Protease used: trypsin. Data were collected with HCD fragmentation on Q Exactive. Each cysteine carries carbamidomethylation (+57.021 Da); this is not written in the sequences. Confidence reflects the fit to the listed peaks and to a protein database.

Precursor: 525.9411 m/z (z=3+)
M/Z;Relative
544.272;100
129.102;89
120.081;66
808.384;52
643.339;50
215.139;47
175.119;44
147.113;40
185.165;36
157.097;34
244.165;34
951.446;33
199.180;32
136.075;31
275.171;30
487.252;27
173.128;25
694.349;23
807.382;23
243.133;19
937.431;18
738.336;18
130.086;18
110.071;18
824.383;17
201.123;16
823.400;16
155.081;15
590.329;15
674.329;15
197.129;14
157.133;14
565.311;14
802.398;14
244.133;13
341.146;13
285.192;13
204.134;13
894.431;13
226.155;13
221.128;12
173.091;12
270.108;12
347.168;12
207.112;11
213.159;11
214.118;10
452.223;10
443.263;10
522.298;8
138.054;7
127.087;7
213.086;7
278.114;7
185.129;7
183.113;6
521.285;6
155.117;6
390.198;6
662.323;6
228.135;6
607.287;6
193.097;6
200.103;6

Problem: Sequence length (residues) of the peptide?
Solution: A total of 16 residues.

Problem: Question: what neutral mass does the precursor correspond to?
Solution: 1574.801 Da. Working: subtract the proton mass 1.00728 from the m/z, then multiply by 3.

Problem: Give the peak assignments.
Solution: 147.11 [y1 +K], 204.13 [y2 +G], 275.17 [y3 +A], 390.20 [y4 +D], 487.25 [y5 +P], 244.13 [y5++], 544.27 [y6 +G], 643.34 [y7 +V], 662.32 [b6], 129.10 [y1-H2O], 130.09 [y1-NH3], 155.08 [b2-CH4SO], 270.11 [int. GPD], 341.15 [int. GPDA]

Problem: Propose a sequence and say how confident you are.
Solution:
1) AM(ox)KDVTASLVGPDAGK (confident, 99%)